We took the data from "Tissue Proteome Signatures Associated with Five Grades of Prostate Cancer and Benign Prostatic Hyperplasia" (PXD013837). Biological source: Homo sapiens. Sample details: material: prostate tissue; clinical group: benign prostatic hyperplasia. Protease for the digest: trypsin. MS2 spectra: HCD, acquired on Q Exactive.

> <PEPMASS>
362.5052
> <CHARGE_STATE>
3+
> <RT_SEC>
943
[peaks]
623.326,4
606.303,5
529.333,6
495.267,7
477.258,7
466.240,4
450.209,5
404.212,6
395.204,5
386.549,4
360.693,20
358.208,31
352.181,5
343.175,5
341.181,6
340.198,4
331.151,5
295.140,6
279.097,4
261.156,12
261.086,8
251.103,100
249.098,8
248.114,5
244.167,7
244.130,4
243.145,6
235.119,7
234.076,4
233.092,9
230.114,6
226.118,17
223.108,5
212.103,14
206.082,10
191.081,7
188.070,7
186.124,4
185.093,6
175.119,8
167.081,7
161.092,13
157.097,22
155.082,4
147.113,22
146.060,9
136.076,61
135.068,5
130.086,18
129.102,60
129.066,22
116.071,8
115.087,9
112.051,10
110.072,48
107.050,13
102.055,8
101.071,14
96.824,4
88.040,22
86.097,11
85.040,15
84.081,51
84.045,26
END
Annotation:
147.113	y1 +K
261.156	y2 +N
358.208	y3 +P
495.267	y4 +H
623.326	y5 +Q
360.693	y6++ +P
404.212	y7++ +S
279.097	b2 +DY
129.102	y1-H2O
130.086	y1-NH3
243.145	y2-H2O
244.130	y2-NH3
340.198	y3-H2O
341.181	y3-NH3
477.258	y4-H2O
606.303	y5-NH3
352.181	y6-NH3++
395.204	y7-H2O++
261.086	b2-H2O
88.040	a1
251.103	a2
157.097	internal SP-CO
167.081	internal SP-H2O
185.093	internal SP
212.103	internal PN
226.118	internal PQ
235.119	internal HP
450.209	internal SPQH
84.045	Q-NH3 immonium
84.081	K-NH3 immonium
101.071	Q immonium
110.072	H immonium
136.076	Y immonium
Top candidate: DYSPQHPNK
Confidence: very high, 99%
Other possibilities: nothing close
PTMs: none
Monoisotopic mass: 1084.4938 Da
Precursor mass error: -0.0 ppm
Intensity explained: 72%
Bonds covered: 7 of 8
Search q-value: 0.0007
Protein: Olfactomedin-4 (OLFM4, Q6UX06)
Organism: Homo sapiens
Observed mass: 1084.494 Da